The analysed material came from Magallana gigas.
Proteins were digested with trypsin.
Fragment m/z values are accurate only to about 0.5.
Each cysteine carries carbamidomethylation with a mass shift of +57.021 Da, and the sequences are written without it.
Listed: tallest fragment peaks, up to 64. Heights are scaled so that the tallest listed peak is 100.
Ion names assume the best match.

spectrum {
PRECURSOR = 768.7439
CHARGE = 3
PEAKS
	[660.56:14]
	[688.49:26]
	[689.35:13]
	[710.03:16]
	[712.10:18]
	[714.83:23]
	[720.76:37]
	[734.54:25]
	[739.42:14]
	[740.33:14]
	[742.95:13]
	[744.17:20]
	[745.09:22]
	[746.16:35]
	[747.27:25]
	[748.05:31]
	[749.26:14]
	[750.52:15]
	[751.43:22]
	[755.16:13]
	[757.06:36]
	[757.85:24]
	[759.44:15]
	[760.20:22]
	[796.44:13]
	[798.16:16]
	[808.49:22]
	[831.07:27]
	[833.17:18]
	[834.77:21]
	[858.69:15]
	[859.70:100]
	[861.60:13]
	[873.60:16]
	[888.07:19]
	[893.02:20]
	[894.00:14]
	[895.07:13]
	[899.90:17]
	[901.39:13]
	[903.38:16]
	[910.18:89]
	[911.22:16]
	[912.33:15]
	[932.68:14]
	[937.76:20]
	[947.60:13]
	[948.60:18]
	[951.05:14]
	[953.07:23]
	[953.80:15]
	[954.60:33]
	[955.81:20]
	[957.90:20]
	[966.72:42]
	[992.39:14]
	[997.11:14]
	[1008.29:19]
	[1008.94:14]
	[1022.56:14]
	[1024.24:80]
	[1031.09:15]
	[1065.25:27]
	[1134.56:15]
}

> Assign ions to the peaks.
y8 948.60, y9 +W 1134.56, y11 2+ +IK 688.49, y12 2+ +D 746.16, y14 2+ +LG 831.07, y15 2+ +G 859.70, y16 2+ +T 910.18, y17 2+ +L 966.72, y18 2+ +D 1024.24, y19 3+ +I 720.76, b19 2+ 1031.09

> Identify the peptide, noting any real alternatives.
GSIDLTGLGDIKWDELFSLPK (confidence 0.99)

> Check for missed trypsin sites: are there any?
1 left uncut: after K12.